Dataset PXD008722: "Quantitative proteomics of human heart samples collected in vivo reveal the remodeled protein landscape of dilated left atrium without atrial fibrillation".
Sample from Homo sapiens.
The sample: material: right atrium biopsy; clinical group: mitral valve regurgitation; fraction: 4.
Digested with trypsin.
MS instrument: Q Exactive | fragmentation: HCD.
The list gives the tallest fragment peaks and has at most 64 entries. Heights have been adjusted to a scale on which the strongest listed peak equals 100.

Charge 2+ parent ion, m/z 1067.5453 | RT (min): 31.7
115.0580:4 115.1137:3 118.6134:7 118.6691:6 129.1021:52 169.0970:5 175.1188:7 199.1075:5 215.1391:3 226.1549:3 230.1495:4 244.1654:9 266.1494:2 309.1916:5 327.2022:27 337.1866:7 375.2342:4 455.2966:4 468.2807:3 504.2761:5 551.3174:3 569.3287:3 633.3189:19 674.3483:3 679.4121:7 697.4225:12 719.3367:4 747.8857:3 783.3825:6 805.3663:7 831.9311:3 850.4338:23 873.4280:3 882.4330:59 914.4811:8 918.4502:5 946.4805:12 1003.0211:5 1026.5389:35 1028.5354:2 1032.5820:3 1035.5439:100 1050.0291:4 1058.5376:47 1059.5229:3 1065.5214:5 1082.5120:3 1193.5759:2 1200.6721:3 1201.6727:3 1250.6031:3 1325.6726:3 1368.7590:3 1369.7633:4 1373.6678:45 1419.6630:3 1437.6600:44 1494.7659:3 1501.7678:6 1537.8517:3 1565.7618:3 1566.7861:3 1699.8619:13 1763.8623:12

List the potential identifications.
ELKPTKPM(ox)QFLGDEETVR
Estimated confidence: 0.99

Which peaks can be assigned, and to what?
175.1188 (y1), 199.1075 (PT internal), 215.1391 (a2), 226.1549 (KP internal), 230.1495 (TK internal), 309.1916 (KPT-H2O internal), 327.2022 (KPT internal), 375.2342 (y3), 455.2966 (KPTK internal), 468.2807 (b4), 504.2761 (y4), 551.3174 (b5-H2O), 569.3287 (b5), 633.3189 (y5), 679.4121 (b6-H2O), 697.4225 (b6), 719.3367 (y12^2+), 783.3825 (y13^2+), 805.3663 (y7), 850.4338 (y15-CH4SO^2+), 873.4280 (y15-H2O^2+), 882.4330 (y15^2+), 914.4811 (y16-CH4SO^2+), 918.4502 (y8), 946.4805 (y16^2+), 1003.0211 (y17^2+), 1035.5439 (p-CH4SO^2+), 1058.5376 (p-H2O^2+), 1065.5214 (y9), 1193.5759 (y10), 1373.6678 (y12-CH4SO), 1419.6630 (y12-H2O), 1437.6600 (y12), 1501.7678 (b13), 1565.7618 (y13), 1699.8619 (y15-CH4SO), 1763.8623 (y15)
Apparently also in the isolation window: KEAAKPAPAPAPAPAPAPAPAPEAPKEPAFDPK (3+, m/z 1066.57): 244.1654 (y2), 674.3483 (y6), 1028.5354 (y9), 1032.5820 (b11), 1200.6721 (b13), 1325.6726 (y12), 1368.7590 (b15)